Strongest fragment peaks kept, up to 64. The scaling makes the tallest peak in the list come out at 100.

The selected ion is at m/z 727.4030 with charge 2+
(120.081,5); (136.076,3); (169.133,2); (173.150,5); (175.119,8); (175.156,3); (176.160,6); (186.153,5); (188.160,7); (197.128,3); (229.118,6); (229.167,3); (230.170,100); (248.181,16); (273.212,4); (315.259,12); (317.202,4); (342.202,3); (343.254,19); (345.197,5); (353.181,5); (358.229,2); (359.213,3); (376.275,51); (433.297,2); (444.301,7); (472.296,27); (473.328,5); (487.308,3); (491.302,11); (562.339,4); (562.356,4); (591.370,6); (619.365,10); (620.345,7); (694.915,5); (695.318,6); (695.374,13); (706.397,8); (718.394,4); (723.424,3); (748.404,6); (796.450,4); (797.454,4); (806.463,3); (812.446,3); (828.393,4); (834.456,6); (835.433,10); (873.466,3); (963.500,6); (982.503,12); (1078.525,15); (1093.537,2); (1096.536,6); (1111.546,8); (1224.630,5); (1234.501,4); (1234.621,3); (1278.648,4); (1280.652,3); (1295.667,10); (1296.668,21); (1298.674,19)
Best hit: (+229.16)-LEFSQEDK(+229.16)
Conf.: high
Alternatives: none in contention
Modified residues: a TMT 6/10/11-plex tag on the N-terminus and a TMT 6/10/11-plex tag on K8
Formula: C59[13C]8H106N12[15N]2O21
Calculated monoisotopic mass: 1452.7866 Da
Intensity explained: 60%
Backbone bonds with an ion: 7 of 7
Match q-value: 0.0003
Protein: LD06557p (mip40, Q7K159)
Species: Drosophila melanogaster
Measured neutral mass: 1452.791 Da
Residues the ladder does not order: none
Identified fragments:
376.275: y1
491.302: y2
620.345: y3
748.404: y4
835.433: y5
982.503: y6
1111.546: y7
343.254: b1
472.296: b2
619.365: b3
706.397: b4
834.456: b5
963.500: b6
1078.525: b7
1093.537: y7-H2O
315.259: a1
444.301: a2
591.370: a3
806.463: a5
718.394: parent-H2O²⁺
120.081: immonium F
230.170: tag ion

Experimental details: Biological source: Drosophila melanogaster. Sample conditions: run type: fraction series; strain: w1118; material: thorax (skeletal muscle), male; mixed conditions: age 1 week and 8 weeks; fraction: 13. The proteins were cleaved with trypsin. MS instrument: Orbitrap Fusion | fragmentation: HCD.